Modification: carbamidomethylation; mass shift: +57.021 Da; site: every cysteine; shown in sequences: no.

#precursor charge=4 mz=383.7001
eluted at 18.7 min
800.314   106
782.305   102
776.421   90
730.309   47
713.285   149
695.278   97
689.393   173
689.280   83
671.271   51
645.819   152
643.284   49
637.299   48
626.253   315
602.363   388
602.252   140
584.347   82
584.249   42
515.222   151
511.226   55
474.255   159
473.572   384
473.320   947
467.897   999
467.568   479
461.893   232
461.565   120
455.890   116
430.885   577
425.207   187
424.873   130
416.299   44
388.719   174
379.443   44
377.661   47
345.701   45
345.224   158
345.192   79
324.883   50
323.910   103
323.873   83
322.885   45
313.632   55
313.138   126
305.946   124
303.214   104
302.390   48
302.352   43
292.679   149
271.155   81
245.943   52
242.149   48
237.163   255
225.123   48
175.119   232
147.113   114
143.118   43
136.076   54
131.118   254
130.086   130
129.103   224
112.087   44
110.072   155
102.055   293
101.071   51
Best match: LQNREDSSEGIRK
Estimated probability: 0.99
Could also be: none
PTMs: none
Calculated monoisotopic mass: 1530.7750 Da
Error: -2.4 ppm
Share of listed intensity explained: 46%
Backbone bonds with an ion: 9 of 12
Protein: Citron Rho-interacting kinase (CIT, O14578)
Taxon: Homo sapiens
Stretches of unproven order: N3-D6
Identified fragments: immonium Q = 101.071 | immonium E = 102.055 | immonium R-NH3 = 112.087 | y1-H2O = 129.103 | y1-NH3 = 130.086 | y1 = 147.113 | b2-NH3 = 225.123 | y4^2 = 237.163 | b2 = 242.149 | y5-H2O^2 = 292.679 | y2 = 303.214 | parent-NH3^4 = 379.443 | y7^2 = 388.719 | y3 = 416.299 | y11^3 = 430.885 | y4 = 473.320 | y12^3 = 473.572 | NRED internal = 515.222 | y5-H2O = 584.347 | y5 = 602.363 | y11^2 = 645.819 | y6 = 689.393 | y7 = 776.421

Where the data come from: Origin (species): Homo sapiens. Sample conditions: material: cultured breast cancer cells. The proteins underwent trypsin digestion. These are HCD spectra.